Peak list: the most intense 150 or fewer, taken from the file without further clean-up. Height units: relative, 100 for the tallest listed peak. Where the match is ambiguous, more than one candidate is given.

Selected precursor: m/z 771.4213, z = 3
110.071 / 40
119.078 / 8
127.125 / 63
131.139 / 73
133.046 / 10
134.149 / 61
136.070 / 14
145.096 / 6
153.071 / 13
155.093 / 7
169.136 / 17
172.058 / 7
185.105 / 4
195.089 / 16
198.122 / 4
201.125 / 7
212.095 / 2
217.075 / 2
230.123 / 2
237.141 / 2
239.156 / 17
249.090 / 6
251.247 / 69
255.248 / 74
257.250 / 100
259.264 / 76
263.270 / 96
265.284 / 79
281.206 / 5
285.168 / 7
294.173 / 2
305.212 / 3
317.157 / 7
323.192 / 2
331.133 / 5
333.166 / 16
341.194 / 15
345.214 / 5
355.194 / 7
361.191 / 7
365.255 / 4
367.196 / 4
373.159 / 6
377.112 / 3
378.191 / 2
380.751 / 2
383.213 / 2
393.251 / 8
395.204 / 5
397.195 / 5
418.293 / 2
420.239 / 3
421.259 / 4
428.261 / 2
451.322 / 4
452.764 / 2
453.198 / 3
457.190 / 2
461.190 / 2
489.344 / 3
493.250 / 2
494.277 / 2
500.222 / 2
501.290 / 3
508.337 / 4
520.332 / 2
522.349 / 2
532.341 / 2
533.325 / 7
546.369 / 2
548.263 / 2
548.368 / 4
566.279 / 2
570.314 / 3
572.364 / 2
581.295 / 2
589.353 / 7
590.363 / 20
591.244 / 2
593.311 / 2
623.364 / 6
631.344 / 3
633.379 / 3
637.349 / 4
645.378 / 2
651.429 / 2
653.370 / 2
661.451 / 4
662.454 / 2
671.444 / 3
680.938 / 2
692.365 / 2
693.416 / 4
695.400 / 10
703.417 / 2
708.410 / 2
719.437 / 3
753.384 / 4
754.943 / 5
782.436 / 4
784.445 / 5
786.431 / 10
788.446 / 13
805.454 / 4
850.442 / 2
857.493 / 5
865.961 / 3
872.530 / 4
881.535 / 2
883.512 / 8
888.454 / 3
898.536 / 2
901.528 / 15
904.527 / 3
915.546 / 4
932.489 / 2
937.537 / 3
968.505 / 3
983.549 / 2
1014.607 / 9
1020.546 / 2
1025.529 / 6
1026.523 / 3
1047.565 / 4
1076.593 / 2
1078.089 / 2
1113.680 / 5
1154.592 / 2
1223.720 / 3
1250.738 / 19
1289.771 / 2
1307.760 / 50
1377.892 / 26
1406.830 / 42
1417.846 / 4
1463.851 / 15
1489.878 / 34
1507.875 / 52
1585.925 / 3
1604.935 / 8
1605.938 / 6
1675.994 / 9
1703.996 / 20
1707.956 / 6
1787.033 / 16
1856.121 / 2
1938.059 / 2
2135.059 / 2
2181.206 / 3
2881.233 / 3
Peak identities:
imm(H)	110.071
tag reporter	127.125
tag reporter	131.139
tag reporter	134.149
intact tag	305.212
internal GVTP	355.194
internal C[+57.0215]TD	377.112
internal HGVT	395.204
b1	420.239
b2	533.325
y5-18	591.244
b10-18(2+)	645.378
b5	788.446
b6-18	883.512
b6	901.528
b7	1014.607
b8	1113.680
b9	1250.738
b10	1307.760
b11	1406.830
b12-18	1489.878
b12	1507.875
b13	1604.935
b13+i	1605.938
a14	1675.994
b14	1703.996
b15-18	1787.033
Rank 1: [+304.2071]-DLGPTLLVHGVTPVTC[+57.0215]TDL
Reliability: high
Other possibilities: nothing close
Modified residues: a TMTpro tag on the N-terminus and carbamidomethylation on C16
Precursor mass error: +0.1 ppm
Explained intensity: 35%
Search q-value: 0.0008
Protein match: Solute carrier family 12 member 9 (Slc12a9, A0A8C2QDJ9)
Protein positions: 896-914
Taxon: Cricetulus griseus
Observed mass: 2311.242 Da
Order taken from the database: G3-T5, T15-L19

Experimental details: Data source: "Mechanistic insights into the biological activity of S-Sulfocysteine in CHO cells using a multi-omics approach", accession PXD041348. The sample analysed here came from Cricetulus griseus. Proteolysis was carried out with trypsin. Instrument = timsTOF Pro.